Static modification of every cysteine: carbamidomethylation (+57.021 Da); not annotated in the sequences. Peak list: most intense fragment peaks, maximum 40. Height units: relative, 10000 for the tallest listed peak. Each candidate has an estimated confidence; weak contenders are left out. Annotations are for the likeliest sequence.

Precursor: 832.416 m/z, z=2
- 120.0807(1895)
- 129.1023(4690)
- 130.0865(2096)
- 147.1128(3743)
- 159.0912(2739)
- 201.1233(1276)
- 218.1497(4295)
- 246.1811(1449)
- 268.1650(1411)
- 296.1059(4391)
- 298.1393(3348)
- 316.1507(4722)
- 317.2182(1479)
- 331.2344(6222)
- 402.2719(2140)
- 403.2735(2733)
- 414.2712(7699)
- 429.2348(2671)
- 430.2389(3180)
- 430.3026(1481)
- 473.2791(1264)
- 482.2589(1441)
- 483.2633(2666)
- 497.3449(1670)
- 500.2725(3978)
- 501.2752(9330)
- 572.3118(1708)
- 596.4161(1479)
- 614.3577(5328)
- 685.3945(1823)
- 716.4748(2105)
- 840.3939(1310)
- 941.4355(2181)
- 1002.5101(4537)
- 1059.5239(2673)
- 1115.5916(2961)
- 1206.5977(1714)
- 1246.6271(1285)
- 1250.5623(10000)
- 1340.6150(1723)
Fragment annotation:
- y1 +K, 147.1128
- y2 +V, 246.1811
- y3 +A, 317.2182
- y4 +P, 414.2712
- y9, 1002.5101
- y10 +G, 1059.5239
- y11 +F, 1206.5977
- b2 +LS, 201.1233
- b11, 1250.5623
- y1-H2O, 129.1023
- y1-NH3, 130.0865
- int(PAV), 268.1650
- imm(F), 120.0807
- imm(W), 159.0912
Proposed sequence: LSAWFGGMREDPAVK
ID confidence: very strong, 99%
Calculated mass: 1662.8188 Da
Share of listed intensity explained: 38%
Cleavages seen: 8 of 14
Protein: Glutathione S-transferase omega (NEMVEDRAFT_v1g202412, A7RUN2)
Location: 196-210
Precursor neutral mass: 1662.817 Da
Stretches of unproven order: L1-S2, A3-W4, G7-D11

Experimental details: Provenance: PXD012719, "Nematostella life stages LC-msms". organism=Nematostella vectensis. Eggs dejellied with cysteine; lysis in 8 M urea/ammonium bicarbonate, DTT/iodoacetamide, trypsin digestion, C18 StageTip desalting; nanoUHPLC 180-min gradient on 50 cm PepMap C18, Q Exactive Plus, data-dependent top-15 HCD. The peptides result from digestion with trypsin. Charge deconvolution was applied to those fragments whose charge was readable.